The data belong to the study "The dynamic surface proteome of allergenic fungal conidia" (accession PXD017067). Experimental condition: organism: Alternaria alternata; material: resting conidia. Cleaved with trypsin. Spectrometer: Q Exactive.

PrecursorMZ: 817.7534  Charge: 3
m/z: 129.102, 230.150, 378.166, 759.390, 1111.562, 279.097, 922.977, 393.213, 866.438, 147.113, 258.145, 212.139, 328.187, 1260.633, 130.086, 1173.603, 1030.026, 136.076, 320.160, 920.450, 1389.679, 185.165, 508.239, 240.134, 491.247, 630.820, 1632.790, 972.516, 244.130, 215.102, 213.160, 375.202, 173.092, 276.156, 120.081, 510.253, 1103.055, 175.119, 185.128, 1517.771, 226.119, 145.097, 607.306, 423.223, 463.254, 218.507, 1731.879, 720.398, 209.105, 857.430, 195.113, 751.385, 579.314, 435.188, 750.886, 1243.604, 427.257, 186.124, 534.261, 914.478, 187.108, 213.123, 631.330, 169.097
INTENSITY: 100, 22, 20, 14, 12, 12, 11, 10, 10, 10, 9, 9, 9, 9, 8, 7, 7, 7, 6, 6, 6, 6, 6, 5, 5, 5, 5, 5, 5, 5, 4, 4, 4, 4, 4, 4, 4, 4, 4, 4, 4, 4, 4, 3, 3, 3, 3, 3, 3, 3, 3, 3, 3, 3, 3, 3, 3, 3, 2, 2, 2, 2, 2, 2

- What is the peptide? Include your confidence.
    TKYDVIVDKESPRPGQQSFEK - 99%

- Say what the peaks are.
  y1-H2O = 129.102, b2 = 230.150, internal YDV = 378.166, y13++ = 759.390, y19++ = 1111.562, internal YD = 279.097, y16++ = 922.977, b3 = 393.213, y15++ = 866.438, y1 = 147.113, y2-H2O = 258.145, b2-H2O = 212.139, internal DVI = 328.187, y11 = 1260.633, y1-NH3 = 130.086, y10 = 1173.603, y18++ = 1030.026, imm Y = 136.076, y8 = 920.450, y12 = 1389.679, internal VI-CO = 185.165, b4 = 508.239, internal YDVI = 491.247, y11++ = 630.820, y14 = 1632.790, y17++ = 972.516, internal DK = 244.130, internal DV = 215.102, internal VI = 213.160, b3-H2O = 375.202, y2 = 276.156, imm F = 120.081, y4 = 510.253, y19-NH3++ = 1103.055, y13 = 1517.771, b5 = 607.306, y3 = 423.223, y15 = 1731.879, b6 = 720.398, y15-H2O++ = 857.430, y13-NH3++ isotope = 751.385, a5 = 579.314, y13-NH3++ = 750.886, y11-NH3 = 1243.604, internal DVIV = 427.257, internal DV-CO = 187.108, b2-NH3 = 213.123

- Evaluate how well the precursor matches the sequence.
  The deviation from the calculated m/z of 817.7553 is -2.4 ppm.

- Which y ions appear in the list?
  y1, y2, y3, y4, y8, y10, y11, y12, y13, y14, y15, y16, y17, y18 and y19.